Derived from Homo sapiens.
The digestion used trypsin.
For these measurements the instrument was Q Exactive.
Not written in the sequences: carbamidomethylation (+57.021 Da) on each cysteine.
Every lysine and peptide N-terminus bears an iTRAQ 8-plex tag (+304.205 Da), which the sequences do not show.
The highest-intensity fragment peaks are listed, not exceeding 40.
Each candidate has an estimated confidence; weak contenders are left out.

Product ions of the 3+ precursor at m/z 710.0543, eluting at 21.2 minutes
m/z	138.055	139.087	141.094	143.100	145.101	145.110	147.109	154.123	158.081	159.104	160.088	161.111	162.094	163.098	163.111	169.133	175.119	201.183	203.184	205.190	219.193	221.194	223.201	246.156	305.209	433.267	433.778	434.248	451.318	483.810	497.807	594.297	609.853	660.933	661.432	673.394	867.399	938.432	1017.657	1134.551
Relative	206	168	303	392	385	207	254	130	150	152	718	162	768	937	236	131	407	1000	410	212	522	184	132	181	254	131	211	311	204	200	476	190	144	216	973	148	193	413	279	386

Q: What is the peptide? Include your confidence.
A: EKQPVAGSEGAQYR
Confidence: firm, 99%
Not ruled out: none in contention

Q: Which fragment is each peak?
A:
175.119 → y1
305.209 → cleaved tag
433.778 → b2++
434.248 → b1
497.807 → b3++
594.297 → y5
867.399 → y8
938.432 → y9
1134.551 → y11

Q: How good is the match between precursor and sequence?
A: The calculated m/z equals 710.0584; accordingly, the error equals -5.8 ppm.

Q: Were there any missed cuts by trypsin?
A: Yes, 1; the enzyme did not cut after K2.

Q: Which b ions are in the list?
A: b1, b2 and b3.

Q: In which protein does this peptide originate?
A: Testin (TES, Q9UGI8), residues 133 to 146.